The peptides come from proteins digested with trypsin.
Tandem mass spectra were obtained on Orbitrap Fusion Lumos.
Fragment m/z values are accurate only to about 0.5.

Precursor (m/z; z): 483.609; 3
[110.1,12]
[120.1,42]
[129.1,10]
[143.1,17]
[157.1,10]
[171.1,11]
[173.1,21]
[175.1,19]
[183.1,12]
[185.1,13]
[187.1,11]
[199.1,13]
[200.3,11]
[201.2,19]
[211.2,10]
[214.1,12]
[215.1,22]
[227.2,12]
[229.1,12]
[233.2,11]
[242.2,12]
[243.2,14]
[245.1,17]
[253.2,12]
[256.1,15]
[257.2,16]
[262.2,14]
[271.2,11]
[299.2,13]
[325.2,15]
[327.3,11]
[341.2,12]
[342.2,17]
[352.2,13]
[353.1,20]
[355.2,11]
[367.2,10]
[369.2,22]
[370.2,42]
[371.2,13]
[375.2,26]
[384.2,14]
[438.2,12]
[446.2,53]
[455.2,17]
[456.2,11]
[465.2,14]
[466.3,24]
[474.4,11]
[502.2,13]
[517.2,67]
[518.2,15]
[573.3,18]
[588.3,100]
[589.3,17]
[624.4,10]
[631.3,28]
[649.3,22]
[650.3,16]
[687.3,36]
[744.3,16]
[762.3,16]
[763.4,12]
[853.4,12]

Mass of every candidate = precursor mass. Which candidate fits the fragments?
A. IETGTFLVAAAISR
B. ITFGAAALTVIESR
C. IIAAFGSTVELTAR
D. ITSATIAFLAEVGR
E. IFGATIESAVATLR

A

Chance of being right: 0.99
Peak assignments: 120.1 = Imm-F | 157.1 = y1-H2O | 175.1 = y1 | 243.2 = b2 | 262.2 = y2 | 375.2 = y3 | 446.2 = y4 | 474.4 = y9++ | 502.2 = b5 or b10++ | 517.2 = y5 | 518.2 = y5 13C | 588.3 = y6 | 589.3 = y6 13C | 649.3 = b6 | 687.3 = y7 | 762.3 = b7